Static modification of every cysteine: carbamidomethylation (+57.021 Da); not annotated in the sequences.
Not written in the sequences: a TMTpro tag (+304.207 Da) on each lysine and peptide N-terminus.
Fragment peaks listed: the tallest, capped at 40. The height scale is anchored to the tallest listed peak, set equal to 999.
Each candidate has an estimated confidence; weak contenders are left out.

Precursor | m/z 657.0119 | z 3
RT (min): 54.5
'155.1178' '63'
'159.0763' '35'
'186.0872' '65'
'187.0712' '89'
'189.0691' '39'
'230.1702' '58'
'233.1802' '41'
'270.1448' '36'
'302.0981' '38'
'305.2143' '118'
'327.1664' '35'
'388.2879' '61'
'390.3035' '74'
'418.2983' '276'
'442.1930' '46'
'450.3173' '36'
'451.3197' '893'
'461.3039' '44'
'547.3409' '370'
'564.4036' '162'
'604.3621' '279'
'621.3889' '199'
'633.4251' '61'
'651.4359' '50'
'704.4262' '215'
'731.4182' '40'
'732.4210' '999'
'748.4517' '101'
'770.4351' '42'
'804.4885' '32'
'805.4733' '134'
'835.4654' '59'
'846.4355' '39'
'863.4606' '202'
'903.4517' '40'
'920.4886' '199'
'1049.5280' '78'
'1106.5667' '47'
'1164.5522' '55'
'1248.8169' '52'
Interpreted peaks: 451.32 y1, 564.40 y2, 651.44 y3, 748.45 y4, 805.47 y5, 1106.57 y8, 418.30 b1, 547.34 b2, 604.36 b3, 732.42 b4, 863.46 b5, 920.49 b6, 1049.53 b7, 1164.55 b8, 633.43 y3-H2O, 846.44 b5-NH3, 903.45 b6-NH3, 390.30 a1, 704.43 a4, 835.47 a5, 159.08 internal-EG-CO, 186.09 internal-GQ, 187.07 internal-EG, 189.07 internal-MG, 302.10 internal-GED, 305.21 intact tag
What it could be:
1) LEGQMGEDGN[-17.0265]SIK (confidence 75%)
Measured neutral mass: 1968.014 Da

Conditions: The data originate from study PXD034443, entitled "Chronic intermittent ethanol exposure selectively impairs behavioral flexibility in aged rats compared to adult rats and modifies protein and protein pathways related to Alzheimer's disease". Species sampled: Rattus norvegicus. Protease: trypsin. The experiment used Q Exactive HF as its mass spectrometer.